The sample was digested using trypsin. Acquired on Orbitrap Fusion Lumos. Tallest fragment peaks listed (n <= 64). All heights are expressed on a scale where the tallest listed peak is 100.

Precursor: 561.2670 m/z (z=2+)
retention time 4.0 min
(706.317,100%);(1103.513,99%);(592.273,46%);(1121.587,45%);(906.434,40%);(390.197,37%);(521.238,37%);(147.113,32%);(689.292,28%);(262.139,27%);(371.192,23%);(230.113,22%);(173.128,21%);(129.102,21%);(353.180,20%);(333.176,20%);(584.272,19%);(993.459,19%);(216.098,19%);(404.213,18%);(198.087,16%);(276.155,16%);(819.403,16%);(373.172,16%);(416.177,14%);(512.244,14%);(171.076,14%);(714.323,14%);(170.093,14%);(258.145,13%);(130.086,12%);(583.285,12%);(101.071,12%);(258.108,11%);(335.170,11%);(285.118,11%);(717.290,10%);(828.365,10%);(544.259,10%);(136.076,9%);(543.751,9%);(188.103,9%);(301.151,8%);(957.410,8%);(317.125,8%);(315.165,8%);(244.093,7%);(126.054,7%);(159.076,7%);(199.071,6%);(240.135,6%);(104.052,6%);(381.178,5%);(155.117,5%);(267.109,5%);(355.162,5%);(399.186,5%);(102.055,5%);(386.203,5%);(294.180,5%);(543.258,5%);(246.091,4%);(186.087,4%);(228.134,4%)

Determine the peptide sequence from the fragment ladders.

The uncharged mass of the precursor at m/z 561.2670 (2+) is 1120.519 Da.

y series, reading in from the C-terminus, initial value water plus a proton (19.018):
y1 147.113: +128.095 = K
y2 276.155: +129.042 = E
y3 390.197: +114.042 = N
y4 521.238: +131.041 = M
y5 592.273: +71.035 = A
y6 706.317: +114.044 = N
y7 819.403: +113.086 = L/I
y8 906.434: +87.031 = S
y9 993.459: +87.025 = S
Last y -> MH+ (whole peptide): 128.07 = Q

The peptide matched here is QSSINAMNEK; its mass is calculated as 1120.518 Da. The masses do not tell L from I, so that choice is not read from the ladders.

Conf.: 99%
Peak identities: 101.071 a1+ | 102.055 imm. E | 104.052 imm. M | 129.102 y1-H2O+ | 130.086 y1-NH3+ | 147.113 y1+ | 186.087 internal-NA | 188.103 a2+ | 198.087 b2-H2O+ | 199.071 b2-NH3+ | 216.098 b2+ | 228.134 internal-IN | 244.093 internal-NE | 246.091 internal-MN | 258.145 y2-H2O+ | 276.155 y2+ | 285.118 b3-H2O+ | 315.165 internal-SIN | 317.125 internal-NAM | 373.172 y3-NH3+ | 386.203 internal-SINA | 390.197 y3+ | 399.186 b4-NH3+ | 512.244 b5-H2O+ | 521.238 y4+ | 583.285 b6-H2O+ | 584.272 b6-NH3+ | 592.273 y5+ | 689.292 y6-NH3+ | 706.317 y6+ | 714.323 b7-H2O+ | 819.403 y7+ | 828.365 b8-H2O+ | 906.434 y8+ | 957.410 b9-H2O+ | 993.459 y9+